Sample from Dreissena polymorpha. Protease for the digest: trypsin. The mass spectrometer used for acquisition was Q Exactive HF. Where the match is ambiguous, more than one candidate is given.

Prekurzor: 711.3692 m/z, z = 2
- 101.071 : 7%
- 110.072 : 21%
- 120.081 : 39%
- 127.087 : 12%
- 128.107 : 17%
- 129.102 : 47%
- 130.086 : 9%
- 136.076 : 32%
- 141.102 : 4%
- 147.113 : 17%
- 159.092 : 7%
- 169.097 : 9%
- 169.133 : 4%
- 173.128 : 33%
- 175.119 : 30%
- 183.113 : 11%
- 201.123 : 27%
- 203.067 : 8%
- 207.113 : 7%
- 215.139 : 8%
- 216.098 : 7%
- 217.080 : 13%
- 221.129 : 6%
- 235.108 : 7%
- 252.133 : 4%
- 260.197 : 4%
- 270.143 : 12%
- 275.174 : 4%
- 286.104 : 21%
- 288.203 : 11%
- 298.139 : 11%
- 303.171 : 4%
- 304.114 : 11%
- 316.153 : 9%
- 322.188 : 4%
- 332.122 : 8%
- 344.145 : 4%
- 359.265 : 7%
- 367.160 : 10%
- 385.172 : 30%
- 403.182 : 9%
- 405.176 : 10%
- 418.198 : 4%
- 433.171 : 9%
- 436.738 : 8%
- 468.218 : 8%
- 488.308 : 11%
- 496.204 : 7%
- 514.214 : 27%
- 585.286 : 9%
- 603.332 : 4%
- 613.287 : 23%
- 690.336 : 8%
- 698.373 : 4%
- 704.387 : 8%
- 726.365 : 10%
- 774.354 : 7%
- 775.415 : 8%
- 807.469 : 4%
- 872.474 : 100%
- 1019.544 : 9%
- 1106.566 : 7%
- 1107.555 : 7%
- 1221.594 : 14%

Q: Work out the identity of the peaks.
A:
| m/z | ion |
|---|---|
| 147.113 | y1 |
| 260.197 | y2 |
| 359.265 | y3 |
| 488.308 | y4 |
| 603.332 | y5 |
| 704.387 | y6 |
| 775.415 | y7 |
| 872.474 | y8 |
| 436.738 | y8++ |
| 1019.544 | y9 |
| 1106.566 | y10 |
| 1221.594 | y11 |
| 201.123 | b2 |
| 316.153 | b3 |
| 403.182 | b4 |
| 129.102 | y1-H2O |
| 130.086 | y1-NH3 |
| 183.113 | b2-H2O |
| 298.139 | b3-H2O |
| 385.172 | b4-H2O |
| 173.128 | a2 |
| 141.102 | int(PA-CO) |
| 169.097 | int(PA) |
| 203.067 | int(DS) |
| 207.113 | int(SF-CO) |
| 217.080 | int(TD) |
| 235.108 | int(SF) |
| 252.133 | int(PAT-H2O) |
| 270.143 | int(PAT) |
| 286.104 | int(TDS-H2O) |
| 304.114 | int(TDS) |
| 344.145 | int(DEV) |
| 514.214 | int(PATDE) |
| 120.081 | imm. F |

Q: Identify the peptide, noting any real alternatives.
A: VTDSFPATDEVLK
Match confidence: 90%